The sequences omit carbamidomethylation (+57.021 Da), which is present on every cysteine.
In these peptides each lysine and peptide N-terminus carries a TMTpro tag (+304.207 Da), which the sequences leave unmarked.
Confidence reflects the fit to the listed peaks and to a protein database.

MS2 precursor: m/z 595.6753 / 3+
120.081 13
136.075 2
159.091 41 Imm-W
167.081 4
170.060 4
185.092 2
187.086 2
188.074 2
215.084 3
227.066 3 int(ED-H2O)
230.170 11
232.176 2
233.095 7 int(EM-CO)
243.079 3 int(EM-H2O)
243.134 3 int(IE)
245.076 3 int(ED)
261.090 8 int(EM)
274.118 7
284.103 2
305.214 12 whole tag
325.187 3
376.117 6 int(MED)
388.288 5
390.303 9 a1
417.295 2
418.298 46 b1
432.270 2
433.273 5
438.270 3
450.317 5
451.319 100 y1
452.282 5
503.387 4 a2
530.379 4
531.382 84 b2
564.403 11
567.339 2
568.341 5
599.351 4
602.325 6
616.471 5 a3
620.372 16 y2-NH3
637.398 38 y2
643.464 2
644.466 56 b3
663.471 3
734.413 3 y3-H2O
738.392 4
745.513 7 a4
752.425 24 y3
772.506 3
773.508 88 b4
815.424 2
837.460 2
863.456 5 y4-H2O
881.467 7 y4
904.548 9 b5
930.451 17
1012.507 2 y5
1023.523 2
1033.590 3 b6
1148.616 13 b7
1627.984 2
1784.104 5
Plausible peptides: {"LLIEMEDWK": "99%"}
Formula: C70[13C]14H135N13[15N]4O22S; Calculated monoisotopic mass: 1784.0039 Da; Backbone bonds with an ion: 8 of 8; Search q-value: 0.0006; Protein match: Fibrinogen beta chain (Fgb, Q8K0E8); Protein positions: 330-338; Protein's organism: Mus musculus; Neutral mass: 1784.004 Da; Cleavage: one end was not made by the enzyme

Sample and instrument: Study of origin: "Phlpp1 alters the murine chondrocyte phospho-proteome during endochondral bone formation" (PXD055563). The biological material was derived from Mus musculus. The sample: material: chondrocytes; extract: total protein (unenriched); fraction: 11. Proteins were cut into peptides with trypsin. Note that the instrument was Orbitrap Fusion Lumos.